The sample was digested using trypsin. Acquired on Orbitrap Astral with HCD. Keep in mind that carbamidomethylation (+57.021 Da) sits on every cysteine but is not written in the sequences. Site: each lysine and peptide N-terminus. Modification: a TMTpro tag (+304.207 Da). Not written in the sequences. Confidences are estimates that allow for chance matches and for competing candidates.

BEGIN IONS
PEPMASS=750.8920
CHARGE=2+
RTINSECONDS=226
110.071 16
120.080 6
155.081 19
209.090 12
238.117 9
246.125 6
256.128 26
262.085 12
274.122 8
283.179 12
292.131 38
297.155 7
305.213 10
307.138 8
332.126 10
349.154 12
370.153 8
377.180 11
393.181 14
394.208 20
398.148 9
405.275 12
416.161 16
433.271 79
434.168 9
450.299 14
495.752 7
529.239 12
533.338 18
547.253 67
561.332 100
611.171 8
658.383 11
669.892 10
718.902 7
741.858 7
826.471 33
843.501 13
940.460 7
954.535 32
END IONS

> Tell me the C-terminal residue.
Leucine or isoleucine, i.e. L/I.

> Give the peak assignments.
292.131 (y(2)); 393.181 (y(3)); 547.253 (y(5)); 940.460 (y(9)); 433.271 (b(1)); 561.332 (b(2)); 658.383 (b(3)); 826.471 (b(5)); 954.535 (b(6)); 274.122 (y(2)-H2O); 529.239 (y(5)-H2O); 405.275 (a(1)); 533.338 (a(2)); 155.081 (internal-PG); 238.117 (internal-PGT-H2O); 256.128 (internal-PGT); 262.085 (internal-TC); 297.155 (internal-PAQ); 394.208 (internal-QPPA); 416.161 (internal-PGTC); 305.213 (cleaved tag)

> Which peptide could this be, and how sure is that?
QQPPAQPGTCI
Certainty: firm

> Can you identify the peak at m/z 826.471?
m/z 826.471 is assigned as b(5), that is, the first 5 residues (QQPPA), charge 1+.